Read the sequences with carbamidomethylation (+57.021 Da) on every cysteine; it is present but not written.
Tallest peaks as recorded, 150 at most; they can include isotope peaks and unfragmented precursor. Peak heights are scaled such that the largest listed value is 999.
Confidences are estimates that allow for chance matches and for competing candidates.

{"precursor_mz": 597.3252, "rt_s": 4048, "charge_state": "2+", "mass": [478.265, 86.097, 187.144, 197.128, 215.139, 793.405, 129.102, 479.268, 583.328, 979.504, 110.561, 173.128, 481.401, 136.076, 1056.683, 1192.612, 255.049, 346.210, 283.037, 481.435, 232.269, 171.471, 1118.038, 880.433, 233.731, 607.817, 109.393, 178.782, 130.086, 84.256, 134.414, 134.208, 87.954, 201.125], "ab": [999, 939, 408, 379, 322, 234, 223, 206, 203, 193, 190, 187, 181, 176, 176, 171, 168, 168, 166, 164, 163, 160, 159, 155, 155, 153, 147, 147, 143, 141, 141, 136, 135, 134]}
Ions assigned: 86.097 [imm L/I]; 129.102 [y1-H2O]; 130.086 [y1-NH3]; 187.144 [a2]; 197.128 [b2-H2O]; 215.139 [b2]; 478.265 [y4]; 479.268 [y4 iso1]; 793.405 [y7]; 880.433 [y8]; 979.504 [y9]
Peptide call: ITVSSEVPFSK
Est. probability: 90%
Modified residues: none
Share of listed intensity explained: 53%
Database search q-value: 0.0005
Neutral mass: 1192.636 Da
Residues whose order the peaks leave open: I1-T2, S5-V7, P8-K11

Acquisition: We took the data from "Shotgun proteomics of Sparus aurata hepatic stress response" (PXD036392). Sample origin: Sparus aurata. Sample details: material: liver; trial: hypoxia; time: 48 h. Peptides were generated by digestion with trypsin. Data acquired on Q Exactive.